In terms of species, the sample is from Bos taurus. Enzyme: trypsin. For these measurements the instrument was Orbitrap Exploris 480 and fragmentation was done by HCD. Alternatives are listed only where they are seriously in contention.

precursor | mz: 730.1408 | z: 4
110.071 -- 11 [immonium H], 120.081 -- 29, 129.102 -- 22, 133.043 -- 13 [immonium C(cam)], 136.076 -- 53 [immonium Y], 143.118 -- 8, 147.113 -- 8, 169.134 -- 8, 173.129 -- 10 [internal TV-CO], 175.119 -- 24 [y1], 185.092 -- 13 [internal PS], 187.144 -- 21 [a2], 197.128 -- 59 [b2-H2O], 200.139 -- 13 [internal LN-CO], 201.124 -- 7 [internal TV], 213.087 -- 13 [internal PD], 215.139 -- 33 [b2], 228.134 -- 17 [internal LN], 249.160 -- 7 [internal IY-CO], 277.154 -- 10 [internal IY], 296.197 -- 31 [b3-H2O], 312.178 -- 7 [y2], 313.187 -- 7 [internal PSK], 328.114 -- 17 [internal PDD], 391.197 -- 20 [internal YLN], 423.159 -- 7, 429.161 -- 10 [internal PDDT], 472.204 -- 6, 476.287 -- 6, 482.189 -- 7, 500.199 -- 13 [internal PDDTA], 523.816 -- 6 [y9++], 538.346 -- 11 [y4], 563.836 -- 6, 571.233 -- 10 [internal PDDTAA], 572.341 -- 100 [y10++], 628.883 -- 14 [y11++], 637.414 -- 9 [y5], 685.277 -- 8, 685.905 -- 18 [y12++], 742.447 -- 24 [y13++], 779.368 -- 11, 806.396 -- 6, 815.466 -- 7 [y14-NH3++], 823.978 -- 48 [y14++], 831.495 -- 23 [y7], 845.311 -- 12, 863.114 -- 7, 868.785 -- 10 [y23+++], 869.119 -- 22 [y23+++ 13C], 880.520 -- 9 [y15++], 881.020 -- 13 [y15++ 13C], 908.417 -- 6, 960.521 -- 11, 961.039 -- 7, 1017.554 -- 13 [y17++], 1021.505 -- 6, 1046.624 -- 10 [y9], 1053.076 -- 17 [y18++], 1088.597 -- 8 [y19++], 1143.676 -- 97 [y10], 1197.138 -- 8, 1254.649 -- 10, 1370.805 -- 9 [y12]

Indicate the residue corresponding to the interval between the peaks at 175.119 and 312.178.
Taking the difference yields 137.059, in agreement with histidine (H), residue mass 137.059.

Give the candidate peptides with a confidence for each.
LTVPDDTAANC(+57.02)IYLNIPSKGHVLLHR, probability 99%

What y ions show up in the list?
y1, y2, y4, y5, y7, y9, y10, y11, y12, y13, y14, y15, y17, y18, y19 and y23.

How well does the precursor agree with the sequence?
The computed m/z is 730.1393; the error is therefore +2.1 ppm.

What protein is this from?
N(G),N(G)-dimethylarginine dimethylaminohydrolase 1 (DDAH1, P56965), residues 212 to 237.

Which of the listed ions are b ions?
b2.